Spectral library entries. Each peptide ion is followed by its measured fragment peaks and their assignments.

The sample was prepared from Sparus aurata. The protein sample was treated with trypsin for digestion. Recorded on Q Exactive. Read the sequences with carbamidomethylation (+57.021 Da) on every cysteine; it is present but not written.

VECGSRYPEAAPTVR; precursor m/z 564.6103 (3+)
120.081=0.11
125.346=0.04
129.102=0.47
130.086=0.07
133.043=0.15 (imm(C(cam)))
136.075=0.07 (imm(Y))
147.113=0.14
155.081=0.06
159.077=0.07
173.092=0.12
175.119=0.34 (y1)
177.215=0.04
183.076=0.15
183.113=0.09
185.165=0.12
187.071=0.07
196.554=0.05
199.108=0.06
201.087=0.07
201.123=0.77 (a2)
213.160=0.11
229.118=0.41 (b2)
234.145=0.06
236.647=0.09 (y4(2+))
244.165=0.32
252.977=0.04
283.044=0.05
284.123=0.05
292.165=0.09
305.759=0.05
312.118=0.07
363.408=0.05
376.192=0.08
397.686=0.07
398.175=0.04
419.760=0.09
425.493=0.06
442.243=0.05
450.218=0.10
458.228=0.06
472.287=0.32 (y4)
491.220=0.10
500.283=0.38
513.353=0.06
521.255=0.06
524.284=0.06
543.323=0.14 (y5)
606.246=0.17
611.384=0.05
614.362=0.30 (y6)
630.345=0.15
643.335=0.05 (y12-H2O(2+))
649.289=0.06
652.341=0.18 (y12(2+))
652.841=0.20 (y12(2+) 13C)
674.319=0.07
684.321=0.23
689.290=0.09
701.382=0.31
723.847=0.10 (y13-NH3(2+))
732.356=1.00 (y13(2+))
735.287=0.05
740.427=0.09
743.406=0.08 (y7)
753.282=0.12
795.351=0.05
796.877=0.18 (y14(2+))
797.378=0.19 (y14(2+) 13C)
800.446=0.15
803.365=0.11
836.351=0.24
838.513=0.39
840.458=0.26 (y8)
850.347=0.16
869.469=0.06
899.442=0.05
900.351=0.13
906.357=0.06
916.448=0.15
943.414=0.06
971.894=0.06
1003.514=0.07 (y9)
1029.380=0.06
1161.268=0.05
1175.512=0.06
Assignment confidence: 0.99

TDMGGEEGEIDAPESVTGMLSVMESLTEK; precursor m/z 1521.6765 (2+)
216.765=0.05
222.244=0.03
222.365=0.03
227.103=0.04 (int. PE)
244.092=0.09 (int. GGE)
258.144=0.06 (y2-H2O)
258.571=0.04
271.947=0.03
274.092=0.11
276.155=0.04 (y2)
296.124=0.04 (int. PES-H2O)
298.102=0.05 (int. GEE-H2O)
303.108=0.03
314.135=0.04 (int. PES)
316.114=0.07 (int. GEE)
334.113=0.04
348.123=0.04 (b3)
373.135=0.14 (int. GGEE)
375.132=0.07 (int. MGGE)
377.202=0.13 (y3)
383.191=0.03
387.133=0.03 (b4-H2O)
410.485=0.03
412.145=0.03
415.182=0.03 (int. GEID)
427.057=0.03
439.144=0.04
444.154=0.03 (b5-H2O)
462.166=0.06 (b5)
466.229=0.03
490.286=0.10 (y4)
504.175=0.05
541.189=0.04
555.186=0.05
559.305=0.04 (y5-H2O)
573.197=0.10 (b6-H2O)
577.319=0.28 (y5)
581.255=0.04
589.209=0.05
591.208=0.09 (b6)
615.259=0.03
619.203=0.05
675.231=0.03
684.229=0.05
688.241=0.03
690.238=0.06
702.239=0.14 (b7-H2O)
703.307=0.04
706.362=0.21 (y6)
710.290=0.03
720.249=0.15 (b7)
741.250=0.05
759.260=0.11 (b8-H2O)
777.269=0.11 (b8)
803.321=0.06
815.395=0.07
837.402=0.55 (y7)
870.292=0.08
878.319=0.04 (a9)
888.298=0.23 (b9-H2O)
906.314=0.27 (b9)
918.349=0.07
936.472=0.21 (y8)
1001.385=0.09 (b10-H2O)
1019.398=0.12 (b10)
1023.500=0.41 (y9)
1106.189=0.04
1116.407=0.07 (b11-H2O)
1134.424=0.14 (b11)
1136.585=0.22 (y10)
1169.449=0.04
1187.449=0.12 (b12-H2O)
1205.458=0.11 (b12)
1267.626=0.07 (y11)
1324.652=0.28 (y12)
1425.695=0.47 (y13)
1524.759=0.09 (y14)
1611.794=0.22 (y15)
1740.847=0.07 (y16)
1802.869=0.06
1819.872=0.07 (y17-H2O)
1837.888=1.00 (y17)
1908.930=0.28 (y18)
1945.444=0.04
2023.957=0.32 (y19)
2137.021=0.15 (y20)
2325.124=0.05
2453.151=0.05
2574.584=0.05
Assignment confidence: 0.99